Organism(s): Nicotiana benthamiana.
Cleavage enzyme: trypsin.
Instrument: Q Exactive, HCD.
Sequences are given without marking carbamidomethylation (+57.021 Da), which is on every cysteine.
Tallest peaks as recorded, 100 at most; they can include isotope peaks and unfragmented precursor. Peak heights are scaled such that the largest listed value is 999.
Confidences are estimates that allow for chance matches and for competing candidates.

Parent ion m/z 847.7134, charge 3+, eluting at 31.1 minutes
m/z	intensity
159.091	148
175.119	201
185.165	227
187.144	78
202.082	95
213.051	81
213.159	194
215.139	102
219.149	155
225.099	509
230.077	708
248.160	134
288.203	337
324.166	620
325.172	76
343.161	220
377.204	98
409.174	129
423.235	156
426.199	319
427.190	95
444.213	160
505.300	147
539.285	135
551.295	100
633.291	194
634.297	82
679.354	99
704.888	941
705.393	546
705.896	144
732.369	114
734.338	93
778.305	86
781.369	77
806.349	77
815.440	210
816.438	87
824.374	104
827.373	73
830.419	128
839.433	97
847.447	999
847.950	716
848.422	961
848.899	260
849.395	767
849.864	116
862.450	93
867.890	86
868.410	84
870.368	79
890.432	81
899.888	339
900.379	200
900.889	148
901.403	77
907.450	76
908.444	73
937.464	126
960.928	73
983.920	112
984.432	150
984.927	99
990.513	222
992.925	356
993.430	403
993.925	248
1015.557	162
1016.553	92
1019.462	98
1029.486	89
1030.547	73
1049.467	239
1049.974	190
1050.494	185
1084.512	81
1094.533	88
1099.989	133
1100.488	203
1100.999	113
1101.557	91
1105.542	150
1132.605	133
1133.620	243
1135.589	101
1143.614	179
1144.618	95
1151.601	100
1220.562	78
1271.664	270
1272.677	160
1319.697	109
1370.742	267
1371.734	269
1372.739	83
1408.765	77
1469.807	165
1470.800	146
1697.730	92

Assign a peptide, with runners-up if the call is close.
- DNLTLWTSDM(+15.99)QDDGADEIKETK - 0.99

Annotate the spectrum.
  159.091 Imm-W
  202.082 a2
  213.051 b2-NH3
  230.077 b2
  248.160 y2
  343.161 b3
  377.204 y3
  426.199 b4-H2O
  444.213 b4
  505.300 y4
  539.285 b5-H2O
  862.450 y7
  867.890 y16-CH4SO++
  899.888 y16++
  960.928 y17-CH4SO++
  983.920 y17-H2O++
  990.513 y9
  992.925 y17++
  993.430 y17++ iso1
  993.925 y17++ iso2
  1049.467 y18++
  1049.974 y18++ iso1
  1099.989 y19++
  1100.488 y19++ iso1
  1105.542 y10
  1220.562 y11
  1697.730 y15

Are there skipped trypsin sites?
Yes, 1; the enzyme did not cut after K19.